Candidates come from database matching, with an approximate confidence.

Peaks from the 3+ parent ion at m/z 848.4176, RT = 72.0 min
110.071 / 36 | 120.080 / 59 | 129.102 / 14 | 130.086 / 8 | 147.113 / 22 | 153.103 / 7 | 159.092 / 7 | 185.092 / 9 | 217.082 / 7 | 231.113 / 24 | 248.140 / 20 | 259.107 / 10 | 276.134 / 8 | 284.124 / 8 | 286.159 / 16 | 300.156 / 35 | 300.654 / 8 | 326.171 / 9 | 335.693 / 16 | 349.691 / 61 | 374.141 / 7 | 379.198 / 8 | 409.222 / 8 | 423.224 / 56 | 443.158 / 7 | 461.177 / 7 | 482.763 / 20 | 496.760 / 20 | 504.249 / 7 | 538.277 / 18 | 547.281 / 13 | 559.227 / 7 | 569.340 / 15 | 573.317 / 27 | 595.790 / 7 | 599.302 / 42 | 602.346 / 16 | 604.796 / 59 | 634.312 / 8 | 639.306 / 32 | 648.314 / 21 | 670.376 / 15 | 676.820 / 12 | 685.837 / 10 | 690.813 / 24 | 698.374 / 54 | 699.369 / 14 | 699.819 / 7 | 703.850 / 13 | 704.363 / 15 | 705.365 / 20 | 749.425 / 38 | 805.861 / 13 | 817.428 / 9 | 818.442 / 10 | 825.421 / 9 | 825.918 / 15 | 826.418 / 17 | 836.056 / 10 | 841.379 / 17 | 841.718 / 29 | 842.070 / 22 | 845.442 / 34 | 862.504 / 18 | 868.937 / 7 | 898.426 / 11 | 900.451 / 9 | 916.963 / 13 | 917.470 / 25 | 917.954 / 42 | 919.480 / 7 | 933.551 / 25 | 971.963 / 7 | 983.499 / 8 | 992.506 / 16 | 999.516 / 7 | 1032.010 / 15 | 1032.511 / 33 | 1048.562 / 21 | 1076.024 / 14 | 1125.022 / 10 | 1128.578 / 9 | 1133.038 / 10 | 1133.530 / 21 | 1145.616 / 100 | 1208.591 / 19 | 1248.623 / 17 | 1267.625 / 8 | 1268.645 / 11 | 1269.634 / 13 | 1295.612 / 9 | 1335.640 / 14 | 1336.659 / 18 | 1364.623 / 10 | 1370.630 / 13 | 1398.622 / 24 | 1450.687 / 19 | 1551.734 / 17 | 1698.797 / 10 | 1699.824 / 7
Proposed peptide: YRAAHVFFTDSCPDALFNELVK (confidence 99%)
PTMs: none | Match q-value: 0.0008 | Protein match: Syntaxin-binding protein 1 (STXBP1, P61764) | Protein positions: 99-120 | Taxon: Homo sapiens | Precursor neutral mass: 2542.231 Da
Ion assignments:
mz,ion
147.113,y1
602.346,y5
749.425,y6
862.504,y7
933.551,y8
1048.562,y9
1145.616,y10
573.317,y10++
1248.623,y11
1335.640,y12
1450.687,y13
1551.734,y14
1698.797,y15
599.302,b5
300.156,b5++
698.374,b6
349.691,b6++
845.442,b7
423.224,b7++
992.506,b8
496.760,b8++
547.281,b9++
1208.591,b10
604.796,b10++
1295.612,b11
648.314,b11++
1398.622,b12
699.819,b12++
805.861,b14++
841.379,b15++
129.102,y1-H2O
130.086,y1-NH3
1128.578,y10-NH3
1032.511,y18-H2O++
538.277,b9-H2O++
595.790,b10-H2O++
639.306,b11-H2O++
690.813,b12-H2O++
670.376,a6
1267.625,a11
1370.630,a12
217.082,TD internal
284.124,PDA internal
504.249,LFNE internal
110.071,imm H
120.080,imm F

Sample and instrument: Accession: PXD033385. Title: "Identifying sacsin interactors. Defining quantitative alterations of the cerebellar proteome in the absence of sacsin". The study covers Homo sapiens and Mus musculus. Enzymatic digestion was performed using trypsin. Fragmented using HCD.